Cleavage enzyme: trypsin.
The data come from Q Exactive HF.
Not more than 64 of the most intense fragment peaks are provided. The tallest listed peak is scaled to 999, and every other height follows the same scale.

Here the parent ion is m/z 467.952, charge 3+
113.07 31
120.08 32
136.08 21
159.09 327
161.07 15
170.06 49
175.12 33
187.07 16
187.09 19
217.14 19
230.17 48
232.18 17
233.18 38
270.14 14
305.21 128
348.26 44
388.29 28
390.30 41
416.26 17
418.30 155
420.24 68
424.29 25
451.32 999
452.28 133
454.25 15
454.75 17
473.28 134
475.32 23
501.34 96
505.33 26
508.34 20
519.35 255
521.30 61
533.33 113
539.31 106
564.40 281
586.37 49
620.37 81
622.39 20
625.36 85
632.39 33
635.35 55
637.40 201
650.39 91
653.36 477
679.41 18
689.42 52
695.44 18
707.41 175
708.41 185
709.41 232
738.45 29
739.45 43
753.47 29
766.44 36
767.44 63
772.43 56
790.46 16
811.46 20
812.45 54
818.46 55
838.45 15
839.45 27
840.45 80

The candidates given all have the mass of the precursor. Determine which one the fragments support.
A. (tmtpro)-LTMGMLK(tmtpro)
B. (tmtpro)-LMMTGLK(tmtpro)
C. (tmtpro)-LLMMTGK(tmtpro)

A

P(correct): 99%
Peak identities:
- 305.21: tag ion
- 390.30: a1
- 418.30: b1
- 451.32: y1
- 501.34: b2-H2O
- 519.35: b2
- 564.40: y2
- 622.39: a3
- 650.39: b3
- 679.41: a4
- 695.44: y3
- 707.41: b4
- 838.45: b5